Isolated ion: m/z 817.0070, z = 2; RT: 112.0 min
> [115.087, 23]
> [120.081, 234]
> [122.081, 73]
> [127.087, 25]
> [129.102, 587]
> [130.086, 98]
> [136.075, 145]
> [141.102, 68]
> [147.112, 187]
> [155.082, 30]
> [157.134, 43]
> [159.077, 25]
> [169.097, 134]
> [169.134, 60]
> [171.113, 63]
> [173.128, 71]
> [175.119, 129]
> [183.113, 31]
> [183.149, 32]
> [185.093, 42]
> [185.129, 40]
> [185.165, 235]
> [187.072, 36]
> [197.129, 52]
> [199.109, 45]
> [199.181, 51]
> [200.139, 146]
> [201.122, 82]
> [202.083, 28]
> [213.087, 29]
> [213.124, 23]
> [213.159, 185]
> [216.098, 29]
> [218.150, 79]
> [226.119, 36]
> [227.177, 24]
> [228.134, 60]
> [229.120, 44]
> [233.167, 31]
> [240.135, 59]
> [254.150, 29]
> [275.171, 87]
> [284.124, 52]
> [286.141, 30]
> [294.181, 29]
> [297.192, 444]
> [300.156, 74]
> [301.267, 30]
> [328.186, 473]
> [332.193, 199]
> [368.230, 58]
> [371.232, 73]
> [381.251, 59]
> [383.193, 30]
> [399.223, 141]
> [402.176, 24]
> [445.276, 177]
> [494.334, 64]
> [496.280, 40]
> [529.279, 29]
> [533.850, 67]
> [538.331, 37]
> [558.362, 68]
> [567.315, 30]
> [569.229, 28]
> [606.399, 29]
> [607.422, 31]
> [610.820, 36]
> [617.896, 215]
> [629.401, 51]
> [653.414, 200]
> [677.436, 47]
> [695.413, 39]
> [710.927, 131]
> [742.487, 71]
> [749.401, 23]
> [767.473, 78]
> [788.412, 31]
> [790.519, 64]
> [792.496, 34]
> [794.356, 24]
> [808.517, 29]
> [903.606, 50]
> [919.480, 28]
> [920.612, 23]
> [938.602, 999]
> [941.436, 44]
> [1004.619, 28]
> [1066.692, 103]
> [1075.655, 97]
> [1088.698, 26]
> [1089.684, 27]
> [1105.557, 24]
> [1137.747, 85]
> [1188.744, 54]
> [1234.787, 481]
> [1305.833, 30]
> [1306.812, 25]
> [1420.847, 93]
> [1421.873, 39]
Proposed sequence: VLDAPAKPVLAILGGAK
Conf.: 99%
Modified residues: none; Backbone bonds with an ion: 15 of 16; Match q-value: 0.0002; Source protein: Phosphoglycerate kinase (PANT1444_LOCUS7628, A0A7S0HER1); Precursor neutral mass: 1631.999 Da
Explained peaks: 129.102 = y1-H2O, 130.086 = y1-NH3, 141.102 = int(AP-CO), 147.112 = y1, 157.134 = int(LA-CO), 159.077 = int(DA-CO), 169.097 = int(AP), 169.134 = int(PV-CO), 171.113 = int(LG), 185.129 = int(LA), 185.165 = a2, 187.072 = int(DA), 197.129 = int(PV), 199.181 = int(IL-CO), 200.139 = y2-H2O, 201.122 = y2-NH3, 213.159 = b2, 218.150 = y2, 227.177 = int(IL), 228.134 = int(LGG), 229.120 = int(LD), 240.135 = int(APA), 275.171 = y3, 284.124 = int(DAP), 297.192 = int(PAK), 300.156 = int(LDA), 328.186 = b3, 332.193 = y4, 368.230 = int(APAK), 381.251 = int(PVLA), 399.223 = b4, 445.276 = y5, 494.334 = int(PVLAI), 496.280 = b5, 533.850 = y11++, 538.331 = b11++, 558.362 = y6, 567.315 = b6, 606.399 = int(PAKPVL), 607.422 = int(PVLAIL), 617.896 = y13++, 629.401 = y7, 653.414 = y14++, 695.413 = b7, 710.927 = y15++, 742.487 = y8, 767.473 = y16++, 938.602 = y10, 1004.619 = b10, 1066.692 = y11, 1075.655 = b11, 1137.747 = y12, 1188.744 = b12, 1234.787 = y13, 1305.833 = y14, 1420.847 = y15

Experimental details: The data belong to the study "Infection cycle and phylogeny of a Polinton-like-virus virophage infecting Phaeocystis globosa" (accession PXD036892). The study isolates and characterises a virophage (PgVV-14T) that co-infects the alga Phaeocystis globosa together with the giant virus PgV-14T. Proteomics was done on purified viral particles, a virophage-only lysate, and infected versus control cells at early, middle and late infection (4, 6 and 8 h). Experimental condition: method: Q Exactive HF. The digesting enzyme was trypsin. Fragmentation = HCD.